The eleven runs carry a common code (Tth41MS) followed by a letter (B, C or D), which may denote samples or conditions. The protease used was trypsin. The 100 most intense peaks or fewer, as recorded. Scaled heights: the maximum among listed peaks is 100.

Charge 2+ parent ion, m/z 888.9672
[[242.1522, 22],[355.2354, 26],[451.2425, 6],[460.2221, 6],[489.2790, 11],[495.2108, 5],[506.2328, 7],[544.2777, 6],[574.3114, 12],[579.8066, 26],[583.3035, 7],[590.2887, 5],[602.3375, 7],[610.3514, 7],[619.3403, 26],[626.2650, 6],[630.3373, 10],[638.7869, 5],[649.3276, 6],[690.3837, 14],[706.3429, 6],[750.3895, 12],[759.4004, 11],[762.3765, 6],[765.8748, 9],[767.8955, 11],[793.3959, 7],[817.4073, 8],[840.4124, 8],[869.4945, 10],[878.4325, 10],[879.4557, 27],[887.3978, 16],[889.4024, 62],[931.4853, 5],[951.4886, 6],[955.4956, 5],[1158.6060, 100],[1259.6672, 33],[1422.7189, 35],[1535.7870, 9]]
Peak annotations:
  242.1522 b2
  355.2354 b3
  544.2777 b9++
  579.8066 y10++
  619.3403 b5
  630.3373 y11++
  690.3837 y6
  759.4004 y13-H2O++
  793.3959 b14-NH3++
  1158.6060 y10
  1259.6672 y11
  1422.7189 y12
  1535.7870 y13
Potential peptides:
* GK(prop)LYTPEEISAMILR (low, 40%)
Precursor neutral mass: 1775.920 Da